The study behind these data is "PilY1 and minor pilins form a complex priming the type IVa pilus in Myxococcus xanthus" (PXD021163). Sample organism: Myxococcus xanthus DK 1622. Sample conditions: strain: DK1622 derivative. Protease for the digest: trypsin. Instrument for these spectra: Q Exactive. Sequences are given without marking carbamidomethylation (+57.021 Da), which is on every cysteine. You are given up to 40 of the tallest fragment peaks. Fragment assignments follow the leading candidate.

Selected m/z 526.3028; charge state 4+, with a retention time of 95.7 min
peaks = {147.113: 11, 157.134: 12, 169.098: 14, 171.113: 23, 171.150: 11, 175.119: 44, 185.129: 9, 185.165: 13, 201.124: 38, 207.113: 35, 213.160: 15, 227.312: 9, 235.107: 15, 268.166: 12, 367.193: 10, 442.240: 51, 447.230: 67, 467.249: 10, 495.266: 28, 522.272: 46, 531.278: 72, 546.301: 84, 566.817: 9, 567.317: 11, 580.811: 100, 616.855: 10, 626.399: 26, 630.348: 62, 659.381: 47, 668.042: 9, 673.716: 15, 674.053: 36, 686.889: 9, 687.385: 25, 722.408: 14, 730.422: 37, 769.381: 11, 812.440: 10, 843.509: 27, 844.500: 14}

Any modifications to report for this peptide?
No.

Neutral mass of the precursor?
2101.182 Da, obtained as 4 × (m/z − 1.00728).

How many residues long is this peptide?
Residues: 20.

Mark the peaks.
175.119: y1 +R
447.230: y4 +SNA
546.301: y5 +V
659.381: y6 +L
730.422: y7 +A
843.509: y8 +L
442.240: b4
367.193: b7++ +PGH
467.249: b9++ +LS
531.278: b10++ +Q
580.811: b11++ +V
630.348: b12++ +V
686.889: b13++ +L
722.408: b14++ +A
522.272: b5-NH3
157.134: LA-CO internal
185.129: LA internal
185.165: VL-CO internal
201.124: LS internal
213.160: VL internal

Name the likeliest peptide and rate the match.
VRADPGHLSQVVLALVSNAR, 99%

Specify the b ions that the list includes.
b4, b7, b9, b10, b11, b12, b13 and b14.

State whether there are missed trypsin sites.
1 in total, after R2.

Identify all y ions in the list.
y1, y4, y5, y6, y7 and y8.